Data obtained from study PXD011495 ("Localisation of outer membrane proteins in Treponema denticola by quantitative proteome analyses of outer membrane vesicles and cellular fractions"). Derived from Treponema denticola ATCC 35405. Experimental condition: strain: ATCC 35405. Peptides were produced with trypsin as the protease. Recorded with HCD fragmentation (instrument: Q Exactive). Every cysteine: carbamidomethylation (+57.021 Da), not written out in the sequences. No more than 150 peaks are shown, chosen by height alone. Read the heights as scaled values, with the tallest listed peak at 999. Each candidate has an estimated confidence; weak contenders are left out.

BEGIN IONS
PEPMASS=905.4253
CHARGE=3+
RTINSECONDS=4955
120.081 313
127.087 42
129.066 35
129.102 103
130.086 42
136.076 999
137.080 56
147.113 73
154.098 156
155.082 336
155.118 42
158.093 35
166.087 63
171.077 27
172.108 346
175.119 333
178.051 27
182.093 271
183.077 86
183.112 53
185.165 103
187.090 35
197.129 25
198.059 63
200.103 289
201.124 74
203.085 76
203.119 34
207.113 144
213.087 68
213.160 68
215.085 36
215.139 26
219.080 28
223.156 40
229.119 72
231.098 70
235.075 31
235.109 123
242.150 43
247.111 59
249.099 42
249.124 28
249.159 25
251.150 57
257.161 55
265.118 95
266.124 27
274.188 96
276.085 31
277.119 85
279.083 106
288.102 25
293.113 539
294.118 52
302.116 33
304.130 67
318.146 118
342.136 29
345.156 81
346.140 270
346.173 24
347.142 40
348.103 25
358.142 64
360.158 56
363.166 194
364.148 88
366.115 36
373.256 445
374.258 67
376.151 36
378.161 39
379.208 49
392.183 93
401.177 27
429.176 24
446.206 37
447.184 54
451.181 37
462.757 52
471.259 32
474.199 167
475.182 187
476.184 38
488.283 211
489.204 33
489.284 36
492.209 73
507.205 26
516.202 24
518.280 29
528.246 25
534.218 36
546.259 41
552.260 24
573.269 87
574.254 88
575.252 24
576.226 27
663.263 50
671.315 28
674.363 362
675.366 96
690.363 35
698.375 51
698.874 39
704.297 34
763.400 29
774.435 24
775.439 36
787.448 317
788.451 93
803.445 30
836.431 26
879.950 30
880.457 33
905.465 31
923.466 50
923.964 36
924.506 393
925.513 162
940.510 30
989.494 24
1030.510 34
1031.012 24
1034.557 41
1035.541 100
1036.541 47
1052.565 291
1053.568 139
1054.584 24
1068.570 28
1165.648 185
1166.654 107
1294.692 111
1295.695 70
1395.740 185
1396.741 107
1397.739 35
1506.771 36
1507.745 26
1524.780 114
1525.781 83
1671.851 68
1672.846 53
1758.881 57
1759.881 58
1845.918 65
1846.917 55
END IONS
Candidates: {"QAYEVMM(+15.99)SSFETEIQHLWDVVR": "70%", "QAYEVM(+15.99)MSSFETEIQHLWDVVR": "30%"}
The peaks do not settle the modification site.
Source protein: Cytoplasmic filament protein A (cfpA, Q73PF7)
Position in protein: 403-424
Organism: Treponema denticola
Measured neutral mass: 2713.254 Da
Peak identities, taking the likeliest candidate: 136.076 -> Y immonium, 293.113 -> YE internal, 373.256 -> y3, 924.506 -> y7, 674.363 -> y5, 172.108 -> a2, 175.119 -> y1, 787.448 -> y6, 120.081 -> F immonium, 1052.565 -> y8, 200.103 -> b2, 182.093 -> b2-H2O, 346.140 -> b3-NH3, 488.283 -> y4, 363.166 -> b3, 475.182 -> b4-NH3, 1395.740 -> y11, 1165.648 -> y9, 474.199 -> b4-H2O, 925.513 -> y7 isotope, 207.113 -> AY-CO internal, 1053.568 -> y8 isotope, 235.109 -> AY internal, 1524.780 -> y12, 1294.692 -> y10, 1166.654 -> y9 isotope, 1396.741 -> y11 isotope, 279.083 -> MM(+15.99) internal, 1035.541 -> y8-NH3, 675.366 -> y5 isotope, 274.188 -> y2, 265.118 -> YE-CO internal, 392.183 -> YEV internal, 788.451 -> y6 isotope, 574.254 -> b5-NH3, 364.148 -> AYE internal, 573.269 -> b5-H2O, 183.077 -> b2-NH3, 277.119 -> FE internal, 1525.781 -> y12 isotope, 345.156 -> b3-H2O, 201.124 -> EV-CO internal, 492.209 -> b4, 229.119 -> EV internal, 231.098 -> ET internal, 1295.695 -> y10 isotope, 213.087 -> ET-H2O internal, 1671.851 -> y13, 374.258 -> y3 isotope, 1845.918 -> y15, 1759.881 -> y14 isotope, 251.150 -> HL internal, 1758.881 -> y14, 137.080 -> Y immonium isotope, 360.158 -> EVM internal, 1846.917 -> y15 isotope, 257.161 -> y2-NH3, 1672.846 -> y13 isotope, 462.757 -> y7²⁺, 294.118 -> YE internal isotope, 698.375 -> y11²⁺, 923.466 -> y15²⁺, 379.208 -> IQH internal, 1036.541 -> y8-NH3 isotope, 242.150 -> IQ internal, 1034.557 -> y8-H2O, 347.142 -> b3-NH3 isotope, 223.156 -> HL-CO internal, 698.874 -> y11²⁺ isotope, 476.184 -> b4-NH3 isotope, 451.181 -> SSFE internal, 1506.771 -> y12-H2O, 923.964 -> y15²⁺ isotope, 366.115 -> MM(+15.99)S internal, 489.284 -> y4 isotope, 1397.739 -> y11 2nd isotope, 158.093 -> y1-NH3, 880.457 -> y14²⁺ isotope, 302.116 -> WD internal, 471.259 -> y4-NH3, 235.075 -> M(+15.99)S internal, 879.950 -> y14²⁺, 249.124 -> FE-CO internal, 266.124 -> QH internal, 1507.745 -> y12-NH3, 836.431 -> y13²⁺, 348.103 -> MM(+15.99)S-H2O internal, 552.260 -> HLWD internal, 575.252 -> b5-NH3 isotope